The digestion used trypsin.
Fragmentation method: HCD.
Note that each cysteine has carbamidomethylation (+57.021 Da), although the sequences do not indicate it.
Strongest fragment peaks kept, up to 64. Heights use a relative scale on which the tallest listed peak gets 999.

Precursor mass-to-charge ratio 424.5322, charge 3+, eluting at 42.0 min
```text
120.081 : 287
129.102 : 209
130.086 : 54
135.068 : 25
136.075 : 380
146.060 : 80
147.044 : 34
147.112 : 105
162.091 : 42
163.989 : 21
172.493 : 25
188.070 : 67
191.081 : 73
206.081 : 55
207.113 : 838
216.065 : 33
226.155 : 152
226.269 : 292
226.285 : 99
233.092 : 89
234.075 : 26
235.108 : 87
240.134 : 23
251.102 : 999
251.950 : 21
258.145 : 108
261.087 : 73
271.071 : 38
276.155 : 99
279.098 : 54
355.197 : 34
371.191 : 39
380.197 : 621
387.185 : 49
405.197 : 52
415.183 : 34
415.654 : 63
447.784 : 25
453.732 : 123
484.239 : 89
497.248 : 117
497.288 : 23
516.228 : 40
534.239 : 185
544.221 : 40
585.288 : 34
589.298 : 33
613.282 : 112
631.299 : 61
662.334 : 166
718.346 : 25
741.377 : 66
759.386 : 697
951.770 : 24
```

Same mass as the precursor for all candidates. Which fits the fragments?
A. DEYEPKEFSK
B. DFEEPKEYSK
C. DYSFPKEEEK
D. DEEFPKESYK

Selected: C, DYSFPKEEEK. The matched b and y ions number 1 for A, 1 for B, 10 for C and 1 for D.

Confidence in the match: near certain
Annotation: 147.112: y1 | 276.155: y2 | 405.197: y3 | 534.239: y4 | 662.334: y5 | 759.386: y6 | 380.197: y6++ | 453.732: y7++ | 497.248: y8++ | 279.098: b2 | 129.102: y1-H2O | 130.086: y1-NH3 | 258.145: y2-H2O | 387.185: y3-H2O | 516.228: y4-H2O | 741.377: y6-H2O | 371.191: y6-H2O++ | 261.087: b2-H2O | 251.102: a2 | 207.113: SF-CO internal | 226.155: PK internal | 235.108: SF internal | 355.197: PKE internal | 484.239: PKEE internal | 613.282: PKEEE internal | 120.081: immonium F | 136.075: immonium Y